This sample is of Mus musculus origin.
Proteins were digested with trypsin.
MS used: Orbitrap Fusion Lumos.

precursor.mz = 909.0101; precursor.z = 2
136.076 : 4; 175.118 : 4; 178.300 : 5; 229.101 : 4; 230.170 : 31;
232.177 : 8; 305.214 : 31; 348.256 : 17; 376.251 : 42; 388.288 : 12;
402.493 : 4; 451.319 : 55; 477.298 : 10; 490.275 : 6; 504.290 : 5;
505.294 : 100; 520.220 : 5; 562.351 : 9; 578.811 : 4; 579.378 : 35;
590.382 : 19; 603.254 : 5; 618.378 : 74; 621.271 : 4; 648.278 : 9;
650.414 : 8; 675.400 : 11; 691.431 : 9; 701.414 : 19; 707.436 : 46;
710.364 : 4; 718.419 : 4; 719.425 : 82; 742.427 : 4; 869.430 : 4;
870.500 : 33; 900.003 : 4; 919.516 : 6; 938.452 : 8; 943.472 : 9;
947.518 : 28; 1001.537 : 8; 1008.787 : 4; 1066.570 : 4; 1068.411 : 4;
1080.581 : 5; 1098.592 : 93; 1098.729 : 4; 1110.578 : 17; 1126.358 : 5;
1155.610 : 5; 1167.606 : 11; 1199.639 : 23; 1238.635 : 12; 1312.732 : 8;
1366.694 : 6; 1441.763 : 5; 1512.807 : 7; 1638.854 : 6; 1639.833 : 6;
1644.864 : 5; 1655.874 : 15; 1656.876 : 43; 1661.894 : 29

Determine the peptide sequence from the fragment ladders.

Precursor at m/z 909.0101 and 2+, hence neutral mass 1816.006 Da.

Reading the y ions from the C-terminus, with water plus a proton (19.018) as the start:
y1 451.319: +432.301 = K(+304.21)
y2 579.378: +128.059 = Q
y3 650.414: +71.036 = A
y4 707.436: +57.022 = G
y5 870.500: +163.064 = Y
y6 1001.537: +131.037 = M
y7 1098.592: +97.055 = P
y8 1199.639: +101.047 = T
y9 1312.732: +113.093 = L/I
y10 1441.763: +129.031 = E
From the end of the y ladder to the whole peptide (MH+): 375.25 = A with the terminal +304.21

The b-ion series, read from the N-terminus, with a start of 1.007 (one proton):
b1 376.251: +375.244 = A with the terminal +304.21
b2 505.294: +129.043 = E
b3 618.378: +113.084 = L/I
b4 719.425: +101.047 = T
b6 947.518: +228.093 = possibly D + L/I, or E + V, or M + P, or N + N
b7 1110.578: +163.060 = Y
b8 1167.606: +57.028 = G
b9 1238.635: +71.029 = A
b10 1366.694: +128.059 = Q
What remains between the final b ion and the whole peptide (MH+, less water)? 432.31 = K(+304.21)

The peptide matched here is (tmtpro)-AEITPMYGAQK(tmtpro); its mass is calculated as 1816.005 Da. The mass differences alone cannot distinguish L from I.

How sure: 0.99
Identified fragments:
- y1, 451.319
- y2, 579.378
- y3, 650.414
- y4, 707.436
- y5, 870.500
- y6, 1001.537
- y7, 1098.592
- y8, 1199.639
- y9, 1312.732
- y10, 1441.763
- b1, 376.251
- b2, 505.294
- b3, 618.378
- b4, 719.425
- b6, 947.518
- b7, 1110.578
- b8, 1167.606
- b9, 1238.635
- b10, 1366.694
- y2-NH3, 562.351
- b4-H2O, 701.414
- a1, 348.256
- a2, 477.298
- a3, 590.382
- a4, 691.431
- prec-H2O^2+, 900.003
- internal PM, 229.101
- internal PMYGA, 520.220
- internal PMYGAQ, 648.278
- Y immonium, 136.076
- tag ion, 305.214